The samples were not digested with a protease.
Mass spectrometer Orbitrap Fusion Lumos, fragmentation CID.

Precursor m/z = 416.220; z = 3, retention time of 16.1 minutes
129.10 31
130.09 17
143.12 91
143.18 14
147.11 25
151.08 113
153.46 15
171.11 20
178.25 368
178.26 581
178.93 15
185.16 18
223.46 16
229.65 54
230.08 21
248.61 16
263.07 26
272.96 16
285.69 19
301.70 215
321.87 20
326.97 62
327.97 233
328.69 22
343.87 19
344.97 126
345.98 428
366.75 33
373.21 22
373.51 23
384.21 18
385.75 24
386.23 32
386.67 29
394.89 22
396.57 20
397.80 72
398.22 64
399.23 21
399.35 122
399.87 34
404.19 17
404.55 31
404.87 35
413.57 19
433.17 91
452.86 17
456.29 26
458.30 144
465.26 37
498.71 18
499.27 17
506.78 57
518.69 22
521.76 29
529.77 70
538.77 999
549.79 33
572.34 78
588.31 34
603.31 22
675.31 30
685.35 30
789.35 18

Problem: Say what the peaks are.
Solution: 147.11 (y1 +K); 458.30 (y4 +PTI); 229.65 (y4++); 572.34 (y5 +N); 465.26 (y8++ +DNK); 538.77 (y9++ +M[+15.9949]); 588.31 (y10++ +V); 171.11 (b2 +AV); 433.17 (b4 +M[+15.9949]D); 675.31 (b6 +NK); 789.35 (b7 +N); 129.10 (y1-H2O); 130.09 (y1-NH3); 399.23 (y7-NH3++); 506.78 (y9-CH4SO++); 529.77 (y9-H2O++); 386.67 (b7-NH3++); 143.12 (a2); 394.89 (prec-CH4SO+++)

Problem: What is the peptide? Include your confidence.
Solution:
  AVM[+15.9949]DNKNPTIK, confident, 99%

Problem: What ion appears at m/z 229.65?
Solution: m/z 229.65 is due to y4++, that is, the last 4 residues (PTIK), charge 2+.